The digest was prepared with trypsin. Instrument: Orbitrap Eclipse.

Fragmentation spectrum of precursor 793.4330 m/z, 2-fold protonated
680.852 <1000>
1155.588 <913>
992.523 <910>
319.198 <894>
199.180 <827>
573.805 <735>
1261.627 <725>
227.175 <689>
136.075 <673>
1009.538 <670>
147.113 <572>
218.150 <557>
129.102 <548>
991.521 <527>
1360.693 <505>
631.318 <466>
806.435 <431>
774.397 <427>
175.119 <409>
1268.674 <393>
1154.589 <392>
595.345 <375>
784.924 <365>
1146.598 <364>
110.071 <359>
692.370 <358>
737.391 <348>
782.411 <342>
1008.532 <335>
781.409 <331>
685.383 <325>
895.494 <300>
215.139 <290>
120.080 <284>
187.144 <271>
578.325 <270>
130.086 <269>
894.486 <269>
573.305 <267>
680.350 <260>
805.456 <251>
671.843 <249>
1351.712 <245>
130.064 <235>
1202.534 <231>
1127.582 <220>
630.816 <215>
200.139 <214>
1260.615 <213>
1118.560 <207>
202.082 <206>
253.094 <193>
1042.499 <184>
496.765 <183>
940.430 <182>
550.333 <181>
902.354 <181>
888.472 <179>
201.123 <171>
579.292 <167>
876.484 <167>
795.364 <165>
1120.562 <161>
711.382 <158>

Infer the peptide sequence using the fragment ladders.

The precursor appears at m/z 793.4330 with charge 2+; its neutral mass is 1584.851 Da.

y ladder as read from the C-terminus, with water plus a proton (19.018) as the base:
y1 147.113: +128.095 = K
y2 218.150: +71.037 = A
y3 319.198: +101.048 = T
y5 595.345: +276.147 = a gap (could be L/I + Y, in either order)
y 781.409: +186.064 = a gap (could be W, or A + D, or E + G, in either order)
y 894.486: +113.077 = L/I
y 1008.532: +114.046 = N
y 1260.615: +252.083 = a gap (could be D + H, in either order)
Whole peptide (MH+) minus the last y ion: 325.24 = a gap, not read here

The b-ion series, read from the N-terminus, with a start of 1.007 (one proton):
b2 227.175: +226.168 = a mass that would fit L/I + L/I
b 578.325: +351.150 = a gap, not read here
b 692.370: +114.045 = N
b 805.456: +113.086 = L/I
b 876.484: +71.028 = A
b 991.521: +115.037 = D
b 1154.589: +163.068 = Y

From b 227.175, y 1260.615 and the neutral mass: 99.08 = V
From b 1154.589, y 319.198 and the neutral mass: 113.08 = L/I

Partial sequence: {226.168}V{252.083}NLADYLTAK. L stands for leucine or isoleucine, which have the same mass.

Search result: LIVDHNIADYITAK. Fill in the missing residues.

Gap 226.168 -> LI (226.168)
Gap 252.083 -> DH (252.086)
Peptide mass: 1584.851 Da (calculated).

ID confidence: very strong
Fragment annotation: 319.20 (y3); 199.18 (a2); 227.18 (b2); 136.08 (immonium Y); 147.11 (y1); 218.15 (y2); 129.10 (y1-H2O); 991.52 (b9); 1154.59 (b10); 595.35 (y5); 784.92 (prec-NH3++); 110.07 (immonium H); 692.37 (b6); 1008.53 (y9); 781.41 (y7); 895.49 (y8 M+1); 215.14 (internal-IT); 187.14 (internal-IT-CO); 578.33 (b5); 130.09 (y1-NH3); 894.49 (y8); 573.31 (y10++); 680.35 (y12++); 805.46 (b7); 671.84 (y12-NH3++); 1127.58 (y10-H2O); 630.82 (y11++); 200.14 (y2-H2O); 1260.62 (y11); 253.09 (internal-DH); 550.33 (a5); 201.12 (y2-NH3); 876.48 (b8); 711.38 (b13-H2O++)